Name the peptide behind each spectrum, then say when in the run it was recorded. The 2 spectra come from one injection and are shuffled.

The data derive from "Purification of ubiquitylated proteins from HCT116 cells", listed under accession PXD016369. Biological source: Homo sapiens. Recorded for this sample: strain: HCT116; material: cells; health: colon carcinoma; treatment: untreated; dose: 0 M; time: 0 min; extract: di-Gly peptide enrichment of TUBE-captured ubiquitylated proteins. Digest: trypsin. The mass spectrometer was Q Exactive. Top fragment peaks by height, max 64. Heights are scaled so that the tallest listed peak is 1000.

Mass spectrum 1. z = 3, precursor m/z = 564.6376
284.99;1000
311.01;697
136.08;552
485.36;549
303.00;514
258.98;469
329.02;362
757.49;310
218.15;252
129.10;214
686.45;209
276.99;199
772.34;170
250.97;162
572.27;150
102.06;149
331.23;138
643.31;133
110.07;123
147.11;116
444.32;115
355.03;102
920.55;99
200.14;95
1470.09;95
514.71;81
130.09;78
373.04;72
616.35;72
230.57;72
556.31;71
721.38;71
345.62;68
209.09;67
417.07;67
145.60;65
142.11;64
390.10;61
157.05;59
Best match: NKEEAAEYAK[GG]LLAK
Confidence: secure
Marked peaks:
136.08	immonium Y
757.49	y6
218.15	y2
129.10	y1-H2O
686.45	y5
772.34	b7
572.27	b5
102.06	immonium E
331.23	y3
643.31	b6
147.11	y1
444.32	y4
920.55	y7
200.14	y2-H2O
130.09	y1-NH3
tR = 70.5 min

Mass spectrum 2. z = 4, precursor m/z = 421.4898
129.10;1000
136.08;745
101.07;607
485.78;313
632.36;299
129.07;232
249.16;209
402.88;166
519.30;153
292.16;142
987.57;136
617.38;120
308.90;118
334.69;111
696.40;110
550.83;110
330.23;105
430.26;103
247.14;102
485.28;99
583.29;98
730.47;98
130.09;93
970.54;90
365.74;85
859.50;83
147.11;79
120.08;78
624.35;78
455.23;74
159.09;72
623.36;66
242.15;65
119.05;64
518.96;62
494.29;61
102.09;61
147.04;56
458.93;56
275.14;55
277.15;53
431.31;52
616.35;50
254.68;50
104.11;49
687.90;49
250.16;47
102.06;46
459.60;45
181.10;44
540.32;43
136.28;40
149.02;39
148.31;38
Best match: GAYKYIQELWRKK
Confidence: secure
Marked peaks:
129.10	y1-H2O
136.08	immonium Y
101.07	a2
485.78	y7-NH3++
632.36	y9++
129.07	b2
249.16	int YI-CO
292.16	int YK
987.57	y7
617.38	y4
696.40	y10++
550.83	y8++
430.26	y6++
485.28	y7-H2O++
583.29	b5
730.47	y5
130.09	y1-NH3
970.54	y7-NH3
365.74	y5++
859.50	y6
147.11	y1
455.23	int YKY
159.09	immonium W
623.36	y9-H2O++
242.15	int IQ
518.96	y11+++
494.29	y7++
277.15	int YI
431.31	y3
687.90	y10-NH3++
102.06	immonium E
tR = 78.7 min